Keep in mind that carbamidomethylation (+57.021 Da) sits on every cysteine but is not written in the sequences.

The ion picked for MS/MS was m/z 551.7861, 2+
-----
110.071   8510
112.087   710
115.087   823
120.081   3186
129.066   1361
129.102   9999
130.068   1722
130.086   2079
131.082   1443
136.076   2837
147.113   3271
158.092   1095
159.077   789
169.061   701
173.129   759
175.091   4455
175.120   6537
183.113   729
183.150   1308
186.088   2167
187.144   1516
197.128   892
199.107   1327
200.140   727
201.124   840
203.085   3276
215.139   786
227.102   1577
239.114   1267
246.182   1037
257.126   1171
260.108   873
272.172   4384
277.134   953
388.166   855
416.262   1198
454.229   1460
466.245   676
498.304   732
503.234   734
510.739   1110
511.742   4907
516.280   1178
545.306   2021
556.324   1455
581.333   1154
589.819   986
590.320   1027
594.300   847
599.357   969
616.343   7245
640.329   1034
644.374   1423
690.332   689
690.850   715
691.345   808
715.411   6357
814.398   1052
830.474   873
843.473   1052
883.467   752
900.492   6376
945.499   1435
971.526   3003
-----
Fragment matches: 112.087: immonium R-NH3, 158.092: y1-NH3, 175.091: a2, 175.120: y1, 203.085: b2, 257.126: int(AGQ), 260.108: b3, 388.166: b4, 416.262: y3, 545.306: y4, 616.343: y5, 715.411: y6, 843.473: y7, 883.467: y8-NH3, 900.492: y8, 971.526: y9
Best match: MAGQVAEQLR (confidence 0.99)
Mass error: -2.2 ppm
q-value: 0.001
From protein: Laminin subunit beta-3 (LAMB3, Q13751)
Location: 831-840
Taxon: Homo sapiens
Measured neutral mass: 1101.558 Da
Termini: one end was not made by the enzyme

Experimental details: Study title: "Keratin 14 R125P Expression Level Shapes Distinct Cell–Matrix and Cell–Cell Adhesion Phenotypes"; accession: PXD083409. Organism: Homo sapiens. Cells grown 72 h, crosslinked with DTBP, lysed in RIPA, cell bodies washed off, adhesion complexes scraped, acetone-precipitated, in-gel trypsin digested; nanoLC-MS/MS (UltiMate 3000, Q Exactive HF, 60 min gradient), Mascot/Scaffold spectral counting. Sample details: material: integrin adhesion complexes from keratinocytes; time: 72 h culture; extract: DTBP-crosslinked integrin adhesion complex isolation, in-gel trypsin digestion. Cleavage enzyme: trypsin. Run on Q Exactive HF.